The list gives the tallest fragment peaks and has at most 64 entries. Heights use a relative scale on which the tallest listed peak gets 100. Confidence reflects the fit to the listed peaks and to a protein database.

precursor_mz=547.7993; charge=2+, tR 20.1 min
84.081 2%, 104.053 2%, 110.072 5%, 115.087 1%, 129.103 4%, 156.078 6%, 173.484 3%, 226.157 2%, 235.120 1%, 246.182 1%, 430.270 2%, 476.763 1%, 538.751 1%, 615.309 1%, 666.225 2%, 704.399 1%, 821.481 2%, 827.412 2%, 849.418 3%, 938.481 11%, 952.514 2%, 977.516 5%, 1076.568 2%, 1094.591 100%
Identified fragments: 246.182 = y_2 +KV | 821.481 = y_7 | 952.514 = y_8 +M | 476.763 = y_8^2 | 615.309 = b_6 | 849.418 = b_8 +PH | 977.516 = b_9 +K | 115.087 = a_2 | 1094.591 = p | 84.081 = immonium K-NH3 | 104.053 = immonium M | 110.072 = immonium H
Candidates:
1) AAMNARPHKV - probable, 90%
Modified residues: none
Formula: C46H79N17O12S
Theoretical neutral mass: 1093.5815 Da
Bonds covered: 5 of 9
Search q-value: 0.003
Order taken from the database: N4-R6, P7-H8

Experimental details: The sample under study is from Homo sapiens. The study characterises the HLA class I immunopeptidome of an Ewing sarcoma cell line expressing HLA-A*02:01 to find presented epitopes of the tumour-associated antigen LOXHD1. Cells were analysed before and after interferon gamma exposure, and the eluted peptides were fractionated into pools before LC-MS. The sample: run type: fraction series; strain: SK-N-MC expressing HLA-A*02:01; material: cells; health: Ewing sarcoma; treatment: untreated; extract: HLA class I peptides (bb7.2 immunoprecipitation); fraction: 9. Enzyme field: none; sample not digested. What were the spectra measured on? Orbitrap Fusion.